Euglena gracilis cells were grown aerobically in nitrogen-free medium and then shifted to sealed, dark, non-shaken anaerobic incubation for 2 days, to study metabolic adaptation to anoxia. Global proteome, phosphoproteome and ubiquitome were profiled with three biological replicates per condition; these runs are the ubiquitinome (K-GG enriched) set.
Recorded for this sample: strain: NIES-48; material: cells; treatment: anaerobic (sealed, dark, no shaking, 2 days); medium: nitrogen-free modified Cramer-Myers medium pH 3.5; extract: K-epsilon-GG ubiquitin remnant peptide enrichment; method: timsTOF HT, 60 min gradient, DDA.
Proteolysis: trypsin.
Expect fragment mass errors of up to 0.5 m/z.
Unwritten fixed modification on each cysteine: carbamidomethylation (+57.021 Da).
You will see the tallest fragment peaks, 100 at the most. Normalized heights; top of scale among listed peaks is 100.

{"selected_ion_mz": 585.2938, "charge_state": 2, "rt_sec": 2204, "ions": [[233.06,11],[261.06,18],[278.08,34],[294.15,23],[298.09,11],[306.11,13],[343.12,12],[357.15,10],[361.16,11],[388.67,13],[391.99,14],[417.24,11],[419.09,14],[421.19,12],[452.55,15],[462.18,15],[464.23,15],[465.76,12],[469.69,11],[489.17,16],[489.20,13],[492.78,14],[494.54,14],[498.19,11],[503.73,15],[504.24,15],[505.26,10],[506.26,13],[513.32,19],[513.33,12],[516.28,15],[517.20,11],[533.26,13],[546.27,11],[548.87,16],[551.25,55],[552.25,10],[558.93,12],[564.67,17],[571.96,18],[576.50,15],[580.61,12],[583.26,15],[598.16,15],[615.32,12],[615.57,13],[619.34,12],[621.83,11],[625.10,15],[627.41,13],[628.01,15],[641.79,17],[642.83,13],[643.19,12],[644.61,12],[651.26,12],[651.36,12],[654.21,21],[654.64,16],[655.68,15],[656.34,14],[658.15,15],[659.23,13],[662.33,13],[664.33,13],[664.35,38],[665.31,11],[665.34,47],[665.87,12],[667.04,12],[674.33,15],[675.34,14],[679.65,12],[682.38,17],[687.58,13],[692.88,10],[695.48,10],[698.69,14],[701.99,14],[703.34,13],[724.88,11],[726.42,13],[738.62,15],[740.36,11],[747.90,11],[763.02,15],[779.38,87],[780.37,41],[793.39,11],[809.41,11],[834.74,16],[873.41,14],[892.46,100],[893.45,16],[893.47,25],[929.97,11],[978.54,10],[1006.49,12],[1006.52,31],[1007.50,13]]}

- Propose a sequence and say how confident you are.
  YNIDLGAEFK
Posterior probability: 99%

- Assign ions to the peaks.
  b2-17 261.06
b2 278.08
y2 294.15
b4-17 489.17
b4 506.26
y5-18 533.26
y5 551.25
y5+i 552.25
precursor-18^2 576.50
b5 619.34
y6 664.35
y6+i 665.31
y7 779.38
y7+i 780.37
y8 892.46
y8+i 893.45
y9 1006.52
y9+i 1007.50

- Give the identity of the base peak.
  You are looking at y8 at m/z 892.46, which corresponds to the last 8 residues (IDLGAEFK), charge 1+.